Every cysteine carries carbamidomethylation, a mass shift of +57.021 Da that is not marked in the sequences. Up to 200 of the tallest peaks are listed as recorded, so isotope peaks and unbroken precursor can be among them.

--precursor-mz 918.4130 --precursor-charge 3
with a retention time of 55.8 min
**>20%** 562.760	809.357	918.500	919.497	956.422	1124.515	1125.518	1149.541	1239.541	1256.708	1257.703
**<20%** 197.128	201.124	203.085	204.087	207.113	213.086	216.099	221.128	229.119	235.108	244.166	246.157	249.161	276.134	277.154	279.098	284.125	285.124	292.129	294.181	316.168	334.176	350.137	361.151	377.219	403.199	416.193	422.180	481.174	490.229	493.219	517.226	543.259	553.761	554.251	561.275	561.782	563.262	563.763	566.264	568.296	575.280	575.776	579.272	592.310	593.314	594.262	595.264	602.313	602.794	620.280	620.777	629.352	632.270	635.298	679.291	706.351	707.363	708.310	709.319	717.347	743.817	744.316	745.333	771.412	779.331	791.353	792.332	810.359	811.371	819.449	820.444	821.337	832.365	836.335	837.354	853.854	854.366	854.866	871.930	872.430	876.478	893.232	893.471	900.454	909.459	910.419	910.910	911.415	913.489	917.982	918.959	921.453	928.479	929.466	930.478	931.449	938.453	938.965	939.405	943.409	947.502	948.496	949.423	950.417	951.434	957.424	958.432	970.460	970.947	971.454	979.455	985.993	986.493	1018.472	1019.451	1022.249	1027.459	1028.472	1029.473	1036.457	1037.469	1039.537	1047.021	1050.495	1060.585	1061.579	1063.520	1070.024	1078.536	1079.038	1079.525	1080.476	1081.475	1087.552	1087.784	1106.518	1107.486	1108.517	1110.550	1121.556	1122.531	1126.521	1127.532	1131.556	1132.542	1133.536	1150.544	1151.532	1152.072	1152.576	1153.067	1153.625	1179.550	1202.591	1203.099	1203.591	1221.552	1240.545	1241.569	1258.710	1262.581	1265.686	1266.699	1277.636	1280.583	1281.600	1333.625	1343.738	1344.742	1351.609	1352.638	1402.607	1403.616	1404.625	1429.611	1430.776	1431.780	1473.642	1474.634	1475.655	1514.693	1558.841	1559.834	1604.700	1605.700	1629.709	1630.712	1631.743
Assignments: 422.18 is y3+ | 493.22 is y4+ | 594.26 is y5+ | 708.31 is y6+ | 809.36 is y7+ | 956.42 is y8+ | 1027.46 is y9+ | 1124.52 is y10+ | 562.76 is y10++ | 1239.54 is y11+ | 620.28 is y11++ | 1402.61 is y12+ | 1473.64 is y13+ | 1604.70 is y14+ | 201.12 is b2+ | 602.31 is b6+ | 717.35 is b7+ | 832.37 is b8+ | 490.23 is b9++ | 1036.46 is b10+ | 1149.54 is b11+ | 575.28 is b11++ | 1280.58 is b12+ | 1351.61 is b13+ | 1514.69 is b14+ | 1629.71 is b15+ | 1080.48 is b20++ | 791.35 is y7-H2O+ | 792.33 is y7-NH3+ | 939.41 is y8-NH3+ | 1106.52 is y10-H2O+ | 1107.49 is y10-NH3+ | 553.76 is y10-H2O++ | 554.25 is y10-NH3++ | 566.26 is b11-H2O++ | 1262.58 is b12-H2O+ | 1333.63 is b13-H2O+ | 203.09 is internal MA | 207.11 is internal AY-CO | 213.09 is internal DP | 216.10 is internal TN | 235.11 is internal AY | 279.10 is internal YD | 284.13 is internal DPA | 316.17 is internal LMA | 350.14 is internal AYD | 481.17 is internal MAYD | 563.26 is y10++ isotope | 563.76 is y10++ 2nd isotope | 575.78 is b11++ isotope | 595.26 is y5+ isotope | 620.78 is y11++ isotope | 709.32 is y6+ isotope | 810.36 is y7+ isotope | 957.42 is y8+ isotope | 958.43 is y8+ 2nd isotope | 1037.47 is b10+ isotope | 1125.52 is y10+ isotope | 1126.52 is y10+ 2nd isotope | 1127.53 is y10+ 3rd isotope | 1150.54 is b11+ isotope | 1240.55 is y11+ isotope | 1403.62 is y12+ isotope | 1404.63 is y12+ 2nd isotope | 1474.63 is y13+ isotope | 1605.70 is y14+ isotope | 1630.71 is b15+ isotope
Possible identities:
- SIKTGDDDFGLMAYDPAFTNTASCR (99%)
Mods: only the fixed ones
Calculated mass: 2752.2109 Da
Precursor error: +2.3 ppm
Cleavages seen: 18 of 24
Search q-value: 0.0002
Organism: Frankia alni
Neutral mass: 2752.217 Da
Order not fixed by the main ion series: S1-I2, K3-D6, S23-R25

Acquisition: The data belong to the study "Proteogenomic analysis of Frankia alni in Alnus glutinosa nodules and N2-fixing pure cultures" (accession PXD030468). The sample material stems from Frankia alni. Conditions of this sample: strain: ACN14a. Digest: trypsin. Instrument used: Q Exactive HF.